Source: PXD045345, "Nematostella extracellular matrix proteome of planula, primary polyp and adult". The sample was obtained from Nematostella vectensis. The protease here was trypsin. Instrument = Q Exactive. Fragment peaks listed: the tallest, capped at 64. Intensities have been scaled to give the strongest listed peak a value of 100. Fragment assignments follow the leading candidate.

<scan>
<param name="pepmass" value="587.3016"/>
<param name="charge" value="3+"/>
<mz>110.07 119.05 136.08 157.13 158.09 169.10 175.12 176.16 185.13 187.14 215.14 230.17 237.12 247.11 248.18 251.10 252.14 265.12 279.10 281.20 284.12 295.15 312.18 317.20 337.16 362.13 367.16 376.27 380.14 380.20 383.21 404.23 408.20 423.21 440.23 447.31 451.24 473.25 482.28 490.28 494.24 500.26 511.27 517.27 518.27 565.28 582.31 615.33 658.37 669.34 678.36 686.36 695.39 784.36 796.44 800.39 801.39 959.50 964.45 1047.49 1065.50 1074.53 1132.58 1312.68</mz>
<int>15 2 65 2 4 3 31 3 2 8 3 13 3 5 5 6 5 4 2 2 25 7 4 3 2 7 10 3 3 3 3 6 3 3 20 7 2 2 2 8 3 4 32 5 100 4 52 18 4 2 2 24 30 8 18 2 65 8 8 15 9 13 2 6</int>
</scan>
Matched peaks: 175.12 -> y1, 312.18 -> y2, 383.21 -> y3, 440.23 -> y4, 511.27 -> y5, 582.31 -> y6, 695.39 -> y7, 796.44 -> y8, 959.50 -> y9, 1074.53 -> y10, 317.20 -> b1, 404.23 -> b2, 518.27 -> b3, 615.33 -> b4, 686.36 -> b5, 801.39 -> b6, 964.45 -> b7, 1065.50 -> b8, 158.09 -> y1-NH3, 295.15 -> y2-NH3, 423.21 -> y4-NH3, 494.24 -> y5-NH3, 565.28 -> y6-NH3, 678.36 -> y7-NH3, 500.26 -> b3-H2O, 669.34 -> b5-NH3, 784.36 -> b6-NH3, 1047.49 -> b8-H2O, 490.28 -> a3, 658.37 -> a5, 157.13 -> int(LA-CO), 169.10 -> int(PA), 185.13 -> int(LA), 187.14 -> int(TL-CO), 215.14 -> int(TL), 237.12 -> int(YT-CO), 247.11 -> int(YT-H2O), 251.10 -> int(DY-CO), 265.12 -> int(YT), 279.10 -> int(DY), 284.12 -> int(PAD), 337.16 -> int(AGAH), 362.13 -> int(DYT-H2O), 380.14 -> int(DYT), 110.07 -> immonium H, 136.08 -> immonium Y, 230.17 -> cleaved tag
Top hit: [TMT6plex]-SSNPADYTLAAGAHR
How sure: 99%
Formula: C72[13C]4H119N22[15N]O25 | Share of listed intensity explained: 92% | Backbone bonds with an ion: 14 of 14 | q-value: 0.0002 | Species: Nematostella vectensis | Observed mass: 1758.883 Da | Order not fixed by the main ion series: none